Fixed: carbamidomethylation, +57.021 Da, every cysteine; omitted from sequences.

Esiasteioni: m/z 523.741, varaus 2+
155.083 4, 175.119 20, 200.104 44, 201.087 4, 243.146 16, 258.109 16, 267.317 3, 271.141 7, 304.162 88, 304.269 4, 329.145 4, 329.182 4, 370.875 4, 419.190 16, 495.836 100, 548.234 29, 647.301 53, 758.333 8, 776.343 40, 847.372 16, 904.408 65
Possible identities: {"AAGAEVEDER": "confident, 99%"}
Calculated monoisotopic mass: 1045.4676 Da; Matched intensity: 75%; Bond coverage: 8 of 9; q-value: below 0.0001
Peak labels:
175.12: y1
304.16: y2
419.19: y3
548.23: y4
647.30: y5
776.34: y6
904.41: y8
200.10: b3
271.14: b4
758.33: y6-H2O
243.15: a4
201.09: internal AE
258.11: internal GAE
329.15: internal AGAE

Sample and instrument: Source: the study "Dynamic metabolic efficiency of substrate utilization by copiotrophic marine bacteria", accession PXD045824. Species listed for the study: Alteromonas macleodii and Ruegeria pomeroyi DSS-3. Protease for the digest: trypsin. The spectra were recorded on Orbitrap Fusion.